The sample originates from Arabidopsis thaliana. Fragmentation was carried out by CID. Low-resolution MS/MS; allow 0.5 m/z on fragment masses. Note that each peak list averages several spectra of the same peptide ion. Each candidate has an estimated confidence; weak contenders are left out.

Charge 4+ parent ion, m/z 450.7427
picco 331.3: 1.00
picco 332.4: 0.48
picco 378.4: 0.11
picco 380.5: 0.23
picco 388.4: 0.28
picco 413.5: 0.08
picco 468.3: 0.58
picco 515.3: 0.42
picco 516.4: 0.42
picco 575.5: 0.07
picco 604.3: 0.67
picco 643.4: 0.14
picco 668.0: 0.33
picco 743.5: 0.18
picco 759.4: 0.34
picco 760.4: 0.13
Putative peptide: (+144.10)-GLAEEDK(+144.10)TAEHGVR
Estimated confidence: 0.99
Modifications: an iTRAQ 4-plex tag on the N-terminus and an iTRAQ 4-plex tag on K7
Chemical formula: C70[13C]6H126N22[15N]2O26
Theoretical neutral mass: 1798.9417 Da
Explained intensity: 63%
Cleavages seen: 6 of 13
Taxon: Arabidopsis thaliana
Order taken from the database: G1-L2, A3-E4, E5-D6, T8-E10, G12-R14
Annotated peaks:
- 331.3: y(3)
- 380.5: b(6)^2 or y(9)-H2O^3
- 468.3: y(4)
- 515.3: b(4)
- 516.4: b(7)^2
- 643.4: y(10)^2
- 743.5: y(12)^2
- 759.4: b(6)
- 760.4: b(6) iso1